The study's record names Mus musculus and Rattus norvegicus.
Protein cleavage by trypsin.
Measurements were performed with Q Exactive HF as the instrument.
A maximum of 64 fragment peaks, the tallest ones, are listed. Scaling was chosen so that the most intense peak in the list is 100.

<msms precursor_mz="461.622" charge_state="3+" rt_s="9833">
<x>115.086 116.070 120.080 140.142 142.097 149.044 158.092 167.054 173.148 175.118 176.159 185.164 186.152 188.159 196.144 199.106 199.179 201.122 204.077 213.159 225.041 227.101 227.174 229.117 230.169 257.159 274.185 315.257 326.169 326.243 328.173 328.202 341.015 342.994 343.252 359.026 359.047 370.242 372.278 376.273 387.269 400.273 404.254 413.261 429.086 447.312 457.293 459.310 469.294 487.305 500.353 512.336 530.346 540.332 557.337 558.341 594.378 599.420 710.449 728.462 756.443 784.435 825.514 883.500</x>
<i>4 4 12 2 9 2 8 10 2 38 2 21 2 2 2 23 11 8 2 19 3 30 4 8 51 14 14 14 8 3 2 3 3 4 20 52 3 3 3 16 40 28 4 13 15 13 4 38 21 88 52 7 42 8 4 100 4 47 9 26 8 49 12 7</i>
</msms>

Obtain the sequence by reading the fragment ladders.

Since the precursor at m/z 461.622 has charge 3+, its neutral mass is 1381.844 Da.

We read the y series from the C-terminus, starting from water plus a proton (19.018):
y1 175.118: +156.100 = R
y2 274.185: +99.067 = V
y3 387.269: +113.084 = L/I
y4 500.353: +113.084 = L/I
y5 599.420: +99.067 = V
y6 728.462: +129.042 = E
y7 825.514: +97.052 = P
Last y ion to MH+: 557.34 = a stretch of undetermined residues

b ions read from the N-terminal end; the starting point is a proton (1.007):
b1 343.252: +342.245 = L/I with the terminal +229.16
b2 400.273: +57.021 = G
b3 487.305: +87.032 = S
b4 558.341: +71.036 = A
b6 784.435: +226.094 = possibly E + P
b7 883.500: +99.065 = V

The sequence assigned to this spectrum is [+229.1629]-LGSAPEVLLVR, and its computed mass is 1381.850 Da. The masses do not tell L from I, so that choice is not read from the ladders.

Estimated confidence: 99%
Labelled peaks: 158.092 -> y1-NH3, 175.118 -> y1, 185.164 -> internal VL-CO, 199.106 -> internal PE-CO, 199.179 -> internal LL-CO, 201.122 -> internal EV-CO, 213.159 -> internal VL, 227.101 -> internal PE, 227.174 -> internal LL, 229.117 -> internal EV, 230.169 -> whole tag, 257.159 -> y2-NH3, 274.185 -> y2, 315.257 -> a1, 326.169 -> internal PEV, 326.243 -> internal VLL, 343.252 -> b1, 370.242 -> y3-NH3, 372.278 -> a2, 387.269 -> y3, 400.273 -> b2, 404.254 -> y7-H2O 2+, 413.261 -> y7 2+, 459.310 -> a3, 469.294 -> b3-H2O, 487.305 -> b3, 500.353 -> y4, 530.346 -> a4, 540.332 -> b4-H2O, 558.341 -> b4, 599.420 -> y5, 710.449 -> y6-H2O, 728.462 -> y6, 756.443 -> a6, 784.435 -> b6, 825.514 -> y7, 883.500 -> b7